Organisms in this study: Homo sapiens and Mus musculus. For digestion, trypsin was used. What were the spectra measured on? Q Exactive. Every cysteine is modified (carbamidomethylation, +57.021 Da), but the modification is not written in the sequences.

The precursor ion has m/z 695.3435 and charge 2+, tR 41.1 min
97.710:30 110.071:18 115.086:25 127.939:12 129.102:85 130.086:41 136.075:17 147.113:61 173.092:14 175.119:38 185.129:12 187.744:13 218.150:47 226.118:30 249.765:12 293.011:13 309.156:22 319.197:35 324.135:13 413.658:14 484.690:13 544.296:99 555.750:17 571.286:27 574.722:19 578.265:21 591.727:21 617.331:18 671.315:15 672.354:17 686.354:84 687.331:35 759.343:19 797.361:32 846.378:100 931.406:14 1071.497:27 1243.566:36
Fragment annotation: 147.113 = y1 +K; 218.150 = y2 +A; 319.197 = y3 +T; 571.286 = b5; 759.343 = b7 +MG; 846.378 = b8 +S; 1071.497 = b10 +PQ; 1243.566 = b12 +TA; 129.102 = y1-H2O; 130.086 = y1-NH3; 578.265 = b11-NH3++
ID: RAVEDMGSPQTAK
Confidence: 99%
Mass error: +0.5 ppm | Share of listed intensity explained: 43% | Bond coverage: 6 of 12 | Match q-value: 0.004 | From protein: Clustered mitochondria protein homolog (Cluh, Q5SW19) | Species: Mus musculus | Cleavage: one end was not made by the enzyme | Residues whose order the peaks leave open: R1-D5, M6-G7, P9-Q10